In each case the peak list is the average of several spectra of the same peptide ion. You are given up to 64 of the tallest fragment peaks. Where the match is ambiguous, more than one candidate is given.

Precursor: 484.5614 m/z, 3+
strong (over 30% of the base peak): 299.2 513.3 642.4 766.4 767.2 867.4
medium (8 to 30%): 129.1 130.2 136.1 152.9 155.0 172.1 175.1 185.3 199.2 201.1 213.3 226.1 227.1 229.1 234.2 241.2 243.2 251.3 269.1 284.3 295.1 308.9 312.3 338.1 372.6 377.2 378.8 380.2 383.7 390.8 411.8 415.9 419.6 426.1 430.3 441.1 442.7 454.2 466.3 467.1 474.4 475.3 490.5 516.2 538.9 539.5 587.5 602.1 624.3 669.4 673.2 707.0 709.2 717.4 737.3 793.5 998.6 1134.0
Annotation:
- 175.1: y1
- 312.3: y2
- 766.4: y6
- 867.4: y7
- 998.6: y8
- 172.1: b2
- 243.2: b3
- 454.2: b5
- 155.0: b2-NH3
- 226.1: b3-NH3
- 669.4: y5 or y12++
- 767.2: y6 13C
Hits:
1) NGANPMTPEEVHR | 99%
PTMs: none
Elemental formula: C59H94N20O21S
Calculated monoisotopic mass: 1450.6623 Da
Share of listed intensity explained: 30%
Bonds covered: 7 of 12
Protein's organism: Escherichia coli
Stretches of unproven order: N1-G2, N4-P5, P8-V11

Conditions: Organism(s): Escherichia coli. For these spectra the fragmentation method was HCD. Low-resolution MS/MS; allow 0.5 m/z on fragment masses.